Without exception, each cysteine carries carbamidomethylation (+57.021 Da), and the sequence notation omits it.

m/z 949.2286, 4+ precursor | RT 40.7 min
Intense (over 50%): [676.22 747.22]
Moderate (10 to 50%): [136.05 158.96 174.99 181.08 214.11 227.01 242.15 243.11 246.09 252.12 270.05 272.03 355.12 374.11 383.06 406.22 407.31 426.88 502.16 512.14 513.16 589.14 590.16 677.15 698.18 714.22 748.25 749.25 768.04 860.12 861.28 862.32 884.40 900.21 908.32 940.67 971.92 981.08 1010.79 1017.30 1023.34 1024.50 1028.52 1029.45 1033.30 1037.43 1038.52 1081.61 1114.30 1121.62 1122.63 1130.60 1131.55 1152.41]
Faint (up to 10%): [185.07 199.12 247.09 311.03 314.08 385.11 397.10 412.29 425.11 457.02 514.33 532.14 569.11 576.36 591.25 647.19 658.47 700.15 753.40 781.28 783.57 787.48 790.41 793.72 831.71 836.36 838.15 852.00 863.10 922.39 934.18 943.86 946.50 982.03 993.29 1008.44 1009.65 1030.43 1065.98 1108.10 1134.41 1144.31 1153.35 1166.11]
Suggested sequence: QISIQQTAFDVEKLDDELWPTALEYLASSQGAAR (prob. 0.98)
Modified residues: none; Calculated mass: 3792.8846 Da; Mass error: +0.2 ppm; Matched intensity: 46%; Protein match: IP09724p (Dmel\CG15877, Q9W019); Species: Drosophila melanogaster; Precursor neutral mass: 3792.885 Da
Ions assigned: y8 (747.22), y7 (676.22), immonium W (158.96), y9 (860.12), y6 (589.14), y10^2 (512.14), y8+i (748.25), immonium Y (136.05), y9+i (861.28), y10 (1023.34), y5 (502.16), b19^2 (1130.60), b6 (698.18), y4 (374.11), b17^2 (981.08), y11 (1152.41), b18^2 (1037.43), y6+i (590.16), b18-H2O^2 (1028.52), b9 (1017.30), y1 (174.99), y2 (246.09), b7-H2O (781.28), b3-H2O (311.03), y11-H2O (1134.41), b4-NH3 (425.11)

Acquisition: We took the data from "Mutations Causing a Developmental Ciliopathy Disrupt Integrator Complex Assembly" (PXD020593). Species listed for the study: Drosophila melanogaster and Homo sapiens. The peptides result from digestion with trypsin. MS/MS acquired on Orbitrap Fusion. Fragment m/z values are accurate only to about 0.5.